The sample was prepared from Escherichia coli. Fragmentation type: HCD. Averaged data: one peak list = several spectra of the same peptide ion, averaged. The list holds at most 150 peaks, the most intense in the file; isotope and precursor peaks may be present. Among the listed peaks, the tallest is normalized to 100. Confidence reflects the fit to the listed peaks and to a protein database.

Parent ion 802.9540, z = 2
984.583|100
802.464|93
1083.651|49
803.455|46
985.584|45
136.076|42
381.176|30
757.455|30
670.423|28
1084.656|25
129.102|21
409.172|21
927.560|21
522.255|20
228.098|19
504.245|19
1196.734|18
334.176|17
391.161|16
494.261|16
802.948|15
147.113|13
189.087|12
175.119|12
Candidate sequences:
1. STGYLVGGISPLGQKK, probability 99%
Formula: C72H121N19O22 | Intensity explained: 79% | Bond coverage: 8 of 15 | Source protein: Cys-tRNA(Pro)/Cys-tRNA(Cys) deacylase YbaK (ybaK, P0AAR3) | Residues: 95-110 | Organism: Escherichia coli
Fragment matches: 129.102 (y1-H2O), 136.076 (Imm-Y), 147.113 (y1), 189.087 (b2), 228.098 (b3-H2O), 334.176 (internal-GYL), 381.176 (a4), 391.161 (b4-H2O), 409.172 (b4), 494.261 (a5), 504.245 (b5-H2O), 522.255 (b5), 670.423 (y6), 757.455 (y7), 802.948 (parent++), 927.560 (y9), 984.583 (y10), 985.584 (y10 M+1), 1083.651 (y11), 1084.656 (y11 M+1), 1196.734 (y12)